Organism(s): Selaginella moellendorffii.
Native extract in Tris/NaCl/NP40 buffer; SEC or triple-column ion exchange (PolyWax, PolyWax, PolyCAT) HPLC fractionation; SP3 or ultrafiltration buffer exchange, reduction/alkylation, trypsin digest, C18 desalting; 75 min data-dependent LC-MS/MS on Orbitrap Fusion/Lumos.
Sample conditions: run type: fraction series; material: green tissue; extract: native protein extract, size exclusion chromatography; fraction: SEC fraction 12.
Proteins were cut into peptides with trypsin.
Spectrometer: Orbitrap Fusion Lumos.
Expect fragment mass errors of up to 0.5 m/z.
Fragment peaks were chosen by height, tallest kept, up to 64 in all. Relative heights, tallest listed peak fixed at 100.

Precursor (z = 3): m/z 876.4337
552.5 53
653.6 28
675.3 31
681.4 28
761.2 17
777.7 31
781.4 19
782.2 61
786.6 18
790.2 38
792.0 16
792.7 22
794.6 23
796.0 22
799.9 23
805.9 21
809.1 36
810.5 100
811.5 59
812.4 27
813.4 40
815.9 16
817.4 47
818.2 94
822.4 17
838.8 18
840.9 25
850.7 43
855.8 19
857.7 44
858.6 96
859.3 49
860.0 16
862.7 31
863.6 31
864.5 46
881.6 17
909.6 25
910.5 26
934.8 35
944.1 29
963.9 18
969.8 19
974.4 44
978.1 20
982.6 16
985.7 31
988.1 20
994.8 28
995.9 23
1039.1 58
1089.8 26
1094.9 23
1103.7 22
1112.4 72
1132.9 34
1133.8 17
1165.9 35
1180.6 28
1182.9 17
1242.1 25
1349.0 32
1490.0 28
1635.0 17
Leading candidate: ALLNQLGFQFSEVDALAEEFEEK
Confidence in the match: 0.99
Modified residues: none | Error: -0.4 ppm | Neutral mass: 2626.279 Da | Order taken from the database: A1-L3, N4-L6, G7-F8, S11-E12, E21-K23
Identified fragments:
* 552.5 = y4
* 681.4 = y5
* 810.5 = y6
* 881.6 = y7
* 1180.6 = y10
* 988.1 = y17++
* 1165.9 = y20++
* 653.6 = b6
* 857.7 = b8
* 985.7 = b9
* 1132.9 = b10
* 675.3 = b12++
* 782.2 = b14++
* 817.4 = b15++
* 909.6 = b17++
* 974.4 = b18++
* 1112.4 = b20++
* 811.5 = y6 isotope
* 1133.8 = b10 isotope